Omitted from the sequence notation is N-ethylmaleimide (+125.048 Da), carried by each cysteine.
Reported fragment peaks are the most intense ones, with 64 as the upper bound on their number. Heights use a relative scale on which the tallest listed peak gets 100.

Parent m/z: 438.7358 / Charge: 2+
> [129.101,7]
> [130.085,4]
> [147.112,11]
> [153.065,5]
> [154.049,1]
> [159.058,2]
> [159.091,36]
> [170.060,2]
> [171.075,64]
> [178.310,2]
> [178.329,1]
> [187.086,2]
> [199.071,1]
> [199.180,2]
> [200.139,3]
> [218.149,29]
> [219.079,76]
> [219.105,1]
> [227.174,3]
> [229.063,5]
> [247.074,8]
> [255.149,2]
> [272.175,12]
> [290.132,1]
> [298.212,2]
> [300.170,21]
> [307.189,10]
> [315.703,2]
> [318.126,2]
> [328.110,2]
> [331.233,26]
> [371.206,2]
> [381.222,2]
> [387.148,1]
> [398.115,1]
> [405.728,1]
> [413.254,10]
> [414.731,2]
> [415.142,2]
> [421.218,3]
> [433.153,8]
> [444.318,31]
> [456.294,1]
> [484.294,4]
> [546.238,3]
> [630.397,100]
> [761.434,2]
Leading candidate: DMWLIAK
Estimated confidence: high
Other candidates: n/a
Theoretical neutral mass: 875.4575 Da
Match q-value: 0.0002
Measured neutral mass: 875.457 Da
Residues whose order the peaks leave open: none
Fragment ions: 147.112 y1 | 218.149 y2 | 331.233 y3 | 444.318 y4 | 630.397 y5 | 315.703 y5^2+ | 761.434 y6 | 381.222 y6^2+ | 247.074 b2 | 433.153 b3 | 546.238 b4 | 129.101 y1-H2O | 130.085 y1-NH3 | 200.139 y2-H2O | 307.189 y5-NH3^2+ | 229.063 b2-H2O | 415.142 b3-H2O | 219.079 a2 | 199.180 internal-LI-CO | 227.174 internal-LI | 272.175 internal-WL-CO | 290.132 internal-MW-CO | 298.212 internal-LIA | 300.170 internal-WL | 318.126 internal-MW | 413.254 internal-WLI | 484.294 internal-WLIA | 159.091 imm. W

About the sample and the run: The study's record names Yarrowia lipolytica and Rhodotorula toruloides. The sample: strain: IFO0880; material: cells; method: label-free data-dependent acquisition, Orbitrap Fusion Lumos. Proteins were proteolysed with trypsin. Method used for fragmentation: HCD.